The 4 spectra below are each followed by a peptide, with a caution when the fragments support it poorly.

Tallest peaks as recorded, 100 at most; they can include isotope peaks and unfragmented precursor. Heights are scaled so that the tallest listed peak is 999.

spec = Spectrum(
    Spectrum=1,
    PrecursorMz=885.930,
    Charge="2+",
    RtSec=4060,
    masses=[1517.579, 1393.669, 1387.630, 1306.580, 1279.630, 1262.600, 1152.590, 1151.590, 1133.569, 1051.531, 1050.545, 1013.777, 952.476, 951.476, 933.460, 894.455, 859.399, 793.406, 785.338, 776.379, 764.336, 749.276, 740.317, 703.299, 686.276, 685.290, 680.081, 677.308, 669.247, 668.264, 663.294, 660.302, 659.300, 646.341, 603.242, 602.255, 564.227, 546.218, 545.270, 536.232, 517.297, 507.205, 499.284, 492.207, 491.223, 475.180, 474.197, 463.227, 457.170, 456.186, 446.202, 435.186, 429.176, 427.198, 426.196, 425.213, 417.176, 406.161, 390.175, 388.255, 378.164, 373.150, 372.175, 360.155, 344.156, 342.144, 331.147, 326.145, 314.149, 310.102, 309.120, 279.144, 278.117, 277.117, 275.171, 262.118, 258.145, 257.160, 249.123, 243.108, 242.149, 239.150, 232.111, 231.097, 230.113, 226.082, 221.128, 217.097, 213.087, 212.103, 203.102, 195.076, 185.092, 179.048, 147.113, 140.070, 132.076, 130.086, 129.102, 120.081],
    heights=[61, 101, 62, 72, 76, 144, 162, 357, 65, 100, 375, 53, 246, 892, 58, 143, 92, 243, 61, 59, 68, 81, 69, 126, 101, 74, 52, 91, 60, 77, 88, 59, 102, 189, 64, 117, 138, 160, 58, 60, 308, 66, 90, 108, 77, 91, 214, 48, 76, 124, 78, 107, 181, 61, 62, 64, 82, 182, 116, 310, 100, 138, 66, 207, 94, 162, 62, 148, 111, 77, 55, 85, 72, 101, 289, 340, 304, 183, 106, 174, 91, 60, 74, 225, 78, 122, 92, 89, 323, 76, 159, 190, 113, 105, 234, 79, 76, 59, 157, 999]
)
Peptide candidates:
  ETFNQTVGTFEELQK: confident
Calculated mass: 1769.8472 Da; From protein: cGMP-dependent protein kinase 2 (PRKG2, Q13237); Residues: 385-399
Fragment assignments: {"120.081": "immonium F", "951.476": "y8", "1050.545": "y9", "1151.590": "y10", "262.118": "int(FN)", "213.087": "b2-H2O", "388.255": "y3", "517.297": "y4", "258.145": "y2-NH3", "275.171": "y2", "952.476": "y8 isotope", "793.406": "y6", "147.113": "y1", "231.097": "b2", "474.197": "b4-H2O", "360.155": "b3-H2O", "646.341": "y5", "257.160": "y2-H2O", "406.161": "int(FEE)", "243.108": "int(NQ)", "1152.590": "y10 isotope", "203.102": "a2", "129.102": "y1-H2O", "326.145": "int(NQT-H2O)", "894.455": "y7", "703.299": "b6-H2O", "602.255": "b5-H2O", "390.175": "int(FNQ)", "492.207": "b4", "435.186": "int(GTFE)", "249.123": "int(TF)", "277.117": "int(FE)", "378.164": "b3", "344.156": "int(NQT)", "859.399": "b8-H2O", "221.128": "int(TF-CO)", "475.180": "b4-NH3", "242.149": "int(LQ)", "499.284": "y4-H2O", "230.113": "int(QT)", "491.223": "int(TFNQ)", "212.103": "int(QT-H2O)", "507.205": "int(TFEE)", "372.175": "int(EEL)", "603.242": "b5-NH3", "130.086": "y1-NH3", "776.379": "y6-NH3", "933.460": "y8-H2O"}

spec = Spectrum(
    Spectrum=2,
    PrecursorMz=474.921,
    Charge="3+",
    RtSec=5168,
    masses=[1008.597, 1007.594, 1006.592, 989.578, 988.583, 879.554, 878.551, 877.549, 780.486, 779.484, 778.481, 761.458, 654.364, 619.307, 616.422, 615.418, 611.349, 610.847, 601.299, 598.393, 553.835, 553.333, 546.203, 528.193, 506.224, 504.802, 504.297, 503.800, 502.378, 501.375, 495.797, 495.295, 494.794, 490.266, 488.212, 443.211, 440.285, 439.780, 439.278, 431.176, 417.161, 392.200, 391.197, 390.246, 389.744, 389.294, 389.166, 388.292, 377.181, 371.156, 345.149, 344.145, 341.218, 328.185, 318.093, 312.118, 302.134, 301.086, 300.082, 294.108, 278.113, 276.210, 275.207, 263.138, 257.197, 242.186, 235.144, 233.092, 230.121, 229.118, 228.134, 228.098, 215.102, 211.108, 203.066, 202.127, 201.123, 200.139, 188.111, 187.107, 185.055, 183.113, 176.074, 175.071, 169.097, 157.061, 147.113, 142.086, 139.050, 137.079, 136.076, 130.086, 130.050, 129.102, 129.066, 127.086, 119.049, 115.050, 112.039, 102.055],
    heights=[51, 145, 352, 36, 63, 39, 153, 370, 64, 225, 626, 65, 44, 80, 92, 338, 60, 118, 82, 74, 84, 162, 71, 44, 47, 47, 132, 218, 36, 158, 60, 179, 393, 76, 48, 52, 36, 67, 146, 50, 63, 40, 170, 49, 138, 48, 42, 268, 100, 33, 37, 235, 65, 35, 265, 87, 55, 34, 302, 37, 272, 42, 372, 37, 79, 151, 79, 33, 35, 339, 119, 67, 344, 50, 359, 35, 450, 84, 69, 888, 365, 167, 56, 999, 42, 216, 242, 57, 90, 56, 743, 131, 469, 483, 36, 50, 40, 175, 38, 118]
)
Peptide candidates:
  DSDVEVYNIIKK: confident
Calculated mass: 1421.7402 Da; From protein: Serine hydroxymethyltransferase, cytosolic (SHMT1, P34896); Residues: 28-39
Fragment assignments: {"175.071": "a2", "187.107": "int(DV-CO)", "136.076": "immonium Y", "778.481": "y6", "129.102": "y1-H2O", "201.123": "int(VE-CO)", "494.794": "y8-H2O++", "275.207": "y2", "877.549": "y7", "185.055": "b2-H2O", "203.066": "b2", "1006.592": "y8", "215.102": "int(DV)", "229.118": "int(VE)", "615.418": "y5", "300.082": "b3-H2O", "278.113": "int(YN)", "388.292": "y3", "318.093": "b3", "147.113": "y1", "344.145": "int(DVE)", "779.484": "y6 isotope", "503.800": "y8++", "495.295": "y8-H2O++ isotope", "391.197": "int(YNI)", "553.333": "y9++", "501.375": "y4", "878.551": "y7 isotope", "242.186": "int(IK)", "439.278": "y7++", "1007.594": "y8 isotope", "389.744": "y6++", "504.297": "y8++ isotope", "130.086": "y1-NH3", "228.134": "int(NI)", "102.055": "immonium E", "610.847": "y10++", "377.181": "int(VYN)", "616.422": "y5 isotope", "553.835": "y9++ isotope", "200.139": "int(NI-CO)", "235.144": "int(VY-CO)", "257.197": "y2-H2O", "490.266": "int(VYNI)", "598.393": "y5-NH3", "546.203": "b5", "188.111": "int(DV-CO) isotope", "439.780": "y7++ isotope", "341.218": "int(NII)", "761.458": "y6-NH3", "780.486": "y6 2nd isotope", "417.161": "b4", "988.583": "y8-H2O", "611.349": "y10++ isotope", "495.797": "y8-H2O++ 2nd isotope", "137.079": "immonium Y isotope", "176.074": "a2 isotope", "302.134": "int(SDV)", "443.211": "int(DVEV)", "1008.597": "y8 2nd isotope", "211.108": "int(VE-H2O)", "431.176": "int(SDVE)", "390.246": "y6++ isotope", "389.294": "y3 isotope", "506.224": "int(EVYN)", "504.802": "y8++ 2nd isotope", "528.193": "b5-H2O", "654.364": "y11++", "389.166": "a4", "276.210": "y2 isotope", "392.200": "int(YNI) isotope", "879.554": "y7 2nd isotope", "345.149": "int(DVE) isotope", "263.138": "int(VY)", "502.378": "y4 isotope", "440.285": "y7++ 2nd isotope", "230.121": "int(VE) isotope", "202.127": "int(VE-CO) isotope", "328.185": "int(VEV)", "301.086": "b3-H2O isotope"}

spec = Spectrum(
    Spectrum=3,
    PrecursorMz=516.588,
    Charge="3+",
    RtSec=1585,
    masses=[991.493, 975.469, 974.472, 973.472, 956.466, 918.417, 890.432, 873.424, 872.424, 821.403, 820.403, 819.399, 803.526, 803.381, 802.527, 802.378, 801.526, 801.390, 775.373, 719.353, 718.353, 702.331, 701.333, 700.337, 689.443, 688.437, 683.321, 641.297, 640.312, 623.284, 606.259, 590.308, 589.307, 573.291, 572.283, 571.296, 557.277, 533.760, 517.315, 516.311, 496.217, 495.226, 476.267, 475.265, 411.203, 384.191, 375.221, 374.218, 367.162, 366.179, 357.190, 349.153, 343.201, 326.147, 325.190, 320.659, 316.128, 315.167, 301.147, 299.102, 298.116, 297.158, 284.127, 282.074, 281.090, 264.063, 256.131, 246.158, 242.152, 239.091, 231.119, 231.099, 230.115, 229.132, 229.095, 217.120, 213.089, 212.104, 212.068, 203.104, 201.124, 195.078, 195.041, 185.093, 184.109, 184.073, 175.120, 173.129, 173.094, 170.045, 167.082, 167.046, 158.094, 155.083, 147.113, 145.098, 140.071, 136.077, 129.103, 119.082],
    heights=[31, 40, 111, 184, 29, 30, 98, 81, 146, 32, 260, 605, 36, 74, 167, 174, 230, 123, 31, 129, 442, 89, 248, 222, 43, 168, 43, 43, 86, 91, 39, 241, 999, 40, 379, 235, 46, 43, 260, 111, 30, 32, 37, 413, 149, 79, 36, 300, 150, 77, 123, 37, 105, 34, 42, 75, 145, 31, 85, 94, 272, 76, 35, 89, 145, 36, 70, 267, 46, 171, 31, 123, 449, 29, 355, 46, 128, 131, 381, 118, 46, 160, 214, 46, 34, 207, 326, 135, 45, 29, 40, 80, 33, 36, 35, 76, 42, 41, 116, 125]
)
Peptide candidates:
  NNSLQTATENTQAR: confident
Calculated mass: 1546.7336 Da; From protein: FK506-binding protein 15 (FKBP15, Q5T1M5); Residues: 617-630
Fragment assignments: {"589.307": "y5", "819.399": "y7", "230.115": "int(QT)", "718.353": "y6", "475.265": "y4", "212.068": "b2-NH3", "572.283": "y5-NH3", "229.095": "b2", "175.120": "y1", "374.218": "y3", "298.116": "b3-H2O", "246.158": "y2", "820.403": "y7 isotope", "701.333": "y6-NH3", "590.308": "y5 isotope", "571.296": "y5-H2O", "700.337": "y6-H2O", "973.472": "y9-H2O", "802.378": "y7-NH3", "411.203": "b4-H2O", "872.424": "y8-H2O", "316.128": "b3", "173.129": "int(SL-CO)", "212.104": "int(QT-H2O)", "719.353": "y6 isotope", "213.089": "int(TE-H2O)", "231.099": "int(TE)", "357.190": "y3-NH3", "801.390": "y7-H2O", "203.104": "int(TE-CO)", "974.472": "y9-H2O isotope", "343.201": "int(LQT)", "890.432": "y8", "299.102": "b3-NH3", "702.331": "y6-NH3 isotope", "640.312": "b6-H2O", "873.424": "y8-H2O isotope", "297.158": "int(NSL-H2O)", "145.098": "int(TA-CO)", "803.381": "y7-NH3 isotope", "242.152": "int(LQ)", "557.277": "b5", "201.124": "int(SL)", "173.094": "int(TA)", "641.297": "b6-NH3", "325.190": "int(LQT-H2O)", "975.469": "y9-H2O 2nd isotope", "573.291": "y5-NH3 isotope", "476.267": "y4 isotope", "155.083": "int(TA-H2O)", "375.221": "y3 isotope", "158.094": "y1-NH3", "821.403": "y7 2nd isotope", "315.167": "int(NSL)", "991.493": "y9", "231.119": "int(QT) isotope", "229.132": "y2-NH3"}

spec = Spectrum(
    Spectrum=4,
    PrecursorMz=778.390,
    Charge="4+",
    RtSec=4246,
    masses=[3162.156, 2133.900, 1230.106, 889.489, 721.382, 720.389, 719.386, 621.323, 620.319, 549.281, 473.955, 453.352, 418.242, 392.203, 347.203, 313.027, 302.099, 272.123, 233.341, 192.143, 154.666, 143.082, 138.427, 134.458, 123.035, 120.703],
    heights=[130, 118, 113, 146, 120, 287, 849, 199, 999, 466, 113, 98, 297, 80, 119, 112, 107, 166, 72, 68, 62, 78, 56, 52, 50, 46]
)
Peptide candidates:
  AAELGAELGAQAISHLEEVSDEGIVAMATAR selected as M+1: likely
  AAELGAELGAQ(deam)AISHLEEVSDEGIVAMATAR: unlikely
Deamidation and a 13C precursor both add about 1 Da.
From protein: Probable imidazolonepropionase (AMDHD1, Q96NU7); Residues: 269-299
Fragment assignments for the first candidate: {"620.319": "y6", "719.386": "y7", "549.281": "y5", "418.242": "y4", "720.389": "y7 isotope", "621.323": "y6 isotope", "272.123": "b3", "889.489": "y9", "347.203": "y3", "302.099": "int(DEG)", "143.082": "b2"}

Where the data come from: Derived from Homo sapiens. The proteins had been digested by trypsin. Fragmentation mode: HCD.